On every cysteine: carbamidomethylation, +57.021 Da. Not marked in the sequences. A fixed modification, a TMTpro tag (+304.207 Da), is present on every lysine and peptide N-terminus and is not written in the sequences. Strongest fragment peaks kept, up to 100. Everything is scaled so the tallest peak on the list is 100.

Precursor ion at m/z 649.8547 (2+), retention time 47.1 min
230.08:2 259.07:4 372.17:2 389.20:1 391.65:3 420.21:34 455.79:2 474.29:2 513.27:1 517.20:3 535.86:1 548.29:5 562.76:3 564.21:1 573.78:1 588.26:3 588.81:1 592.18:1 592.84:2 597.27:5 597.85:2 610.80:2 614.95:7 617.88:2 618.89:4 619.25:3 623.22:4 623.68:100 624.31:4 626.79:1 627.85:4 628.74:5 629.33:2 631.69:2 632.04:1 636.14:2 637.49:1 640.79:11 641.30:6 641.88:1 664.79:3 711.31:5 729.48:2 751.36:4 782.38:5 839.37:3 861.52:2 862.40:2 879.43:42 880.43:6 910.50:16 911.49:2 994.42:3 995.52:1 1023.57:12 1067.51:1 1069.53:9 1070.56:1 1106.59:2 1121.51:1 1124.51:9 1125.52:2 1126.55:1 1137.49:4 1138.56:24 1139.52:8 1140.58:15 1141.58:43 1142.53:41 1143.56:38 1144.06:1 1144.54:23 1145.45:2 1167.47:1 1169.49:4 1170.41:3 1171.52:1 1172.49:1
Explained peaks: y5 at 517.20, y6 +A at 588.26, y7 +Y at 751.36, y8 +Q at 879.43, b1 +D at 420.21, b2 +Q at 548.29, b3 +Y at 711.31, b4 +A at 782.38, b5 +G at 839.37, b6 +A at 910.50, b7 +I at 1023.57, b8 +T at 1124.51, y8-NH3 at 862.40, precursor-H2O++ at 640.79, y8 M+1 at 880.43, b6 M+1 at 911.49, b8 M+1 at 1125.52
ID: DQYAGAITR (prob. 99%)
PTMs: only the fixed ones
Formula: C50[13C]7H92N14[15N]2O18
Calculated monoisotopic mass: 1297.6951 Da
Precursor mass error: -0.2 ppm
Precursor neutral mass: 1297.695 Da
Residues the ladder does not order: none

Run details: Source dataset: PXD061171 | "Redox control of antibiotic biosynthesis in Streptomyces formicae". The sample originates from Streptomyces formicae. The sample: material: whole-cell biomass; medium: SFM agar; time: 5 days growth. The protease used was trypsin. Note that the data were acquired on Orbitrap Eclipse with CID fragmentation. The fragment scans are low resolution (about ±0.5 m/z).